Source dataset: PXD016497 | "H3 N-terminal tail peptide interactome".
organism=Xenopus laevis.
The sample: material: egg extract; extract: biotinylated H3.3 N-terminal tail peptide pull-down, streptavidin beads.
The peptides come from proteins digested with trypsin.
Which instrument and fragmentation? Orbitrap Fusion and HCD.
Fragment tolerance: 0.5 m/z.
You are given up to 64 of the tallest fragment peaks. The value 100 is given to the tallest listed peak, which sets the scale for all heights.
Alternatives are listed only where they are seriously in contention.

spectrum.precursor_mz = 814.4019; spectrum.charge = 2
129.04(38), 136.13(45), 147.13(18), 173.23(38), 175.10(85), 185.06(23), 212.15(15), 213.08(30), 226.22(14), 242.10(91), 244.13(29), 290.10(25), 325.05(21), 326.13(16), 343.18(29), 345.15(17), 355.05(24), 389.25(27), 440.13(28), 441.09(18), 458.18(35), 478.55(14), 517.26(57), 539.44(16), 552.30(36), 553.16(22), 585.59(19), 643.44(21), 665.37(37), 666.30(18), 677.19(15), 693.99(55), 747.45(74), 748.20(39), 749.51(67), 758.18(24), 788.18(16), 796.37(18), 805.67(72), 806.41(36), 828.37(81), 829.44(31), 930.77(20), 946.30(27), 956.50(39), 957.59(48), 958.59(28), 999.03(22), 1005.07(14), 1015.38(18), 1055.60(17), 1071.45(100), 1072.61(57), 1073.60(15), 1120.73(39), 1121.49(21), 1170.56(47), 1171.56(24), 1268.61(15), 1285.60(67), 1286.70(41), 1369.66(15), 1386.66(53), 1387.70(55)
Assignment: (ac)-AQTDVDKYLYVDR (prob. 99%)
Modified residues: acetylation on the N-terminus; Elemental formula: C72H110N18O25; Calculated mass: 1626.7890 Da; Error: +0.2 ppm; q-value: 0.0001
Peak labels:
136.13 → immonium Y
175.10 → y1
242.10 → b2
290.10 → y2
325.05 → b3-H2O
343.18 → b3
389.25 → y3
440.13 → b4-H2O
458.18 → b4
552.30 → y4
643.44 → y10++
665.37 → y5
666.30 → y5 isotope
693.99 → y11++
758.18 → y12++
805.67 → precursor-H2O++
828.37 → y6
829.44 → y6 isotope
946.30 → b8-NH3
956.50 → y7
1071.45 → y8
1072.61 → y8 isotope
1170.56 → y9
1171.56 → y9 isotope
1268.61 → y10-NH3
1285.60 → y10
1286.70 → y10 isotope
1369.66 → y11-NH3
1386.66 → y11
1387.70 → y11 isotope